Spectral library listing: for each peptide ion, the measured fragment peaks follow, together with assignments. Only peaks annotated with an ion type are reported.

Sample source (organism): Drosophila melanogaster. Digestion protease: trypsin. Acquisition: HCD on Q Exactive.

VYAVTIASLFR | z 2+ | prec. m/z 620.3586
(86.0966,0.35) imm. L/I
(120.0805,0.31) imm. F
(136.0755,1.00) imm. Y
(143.1174,0.10) int(AV-CO)
(158.0918,0.03) y1-NH3+
(171.1127,0.05) int(AV)
(173.1284,0.05) int(VT-CO)
(175.1183,0.19) y1+
(183.1121,0.03) int(VT-H2O)
(187.1430,0.07) int(TI-CO)
(201.1223,0.08) int(VT)
(207.1127,0.06) int(YA-CO)
(215.1382,0.05) int(TI)
(235.1087,0.11) int(YA)
(235.1434,0.86) a2+
(254.1489,0.08) int(AVT-H2O)
(263.1381,0.71) b2+
(272.1578,0.08) int(AVT)
(305.1607,0.07) y2-NH3+
(322.1848,0.04) y2+
(334.1752,0.45) b3+
(435.2705,0.03) y3+
(522.3020,0.13) y4+
(593.3381,0.32) y5+
(706.4233,0.26) y6+
(789.4561,0.04) y7-H2O+
(807.4700,0.71) y7+
(906.5375,0.27) y8+
(959.5560,0.03) y9-H2O+
(977.5735,0.59) y9+
Chance of being right: 99%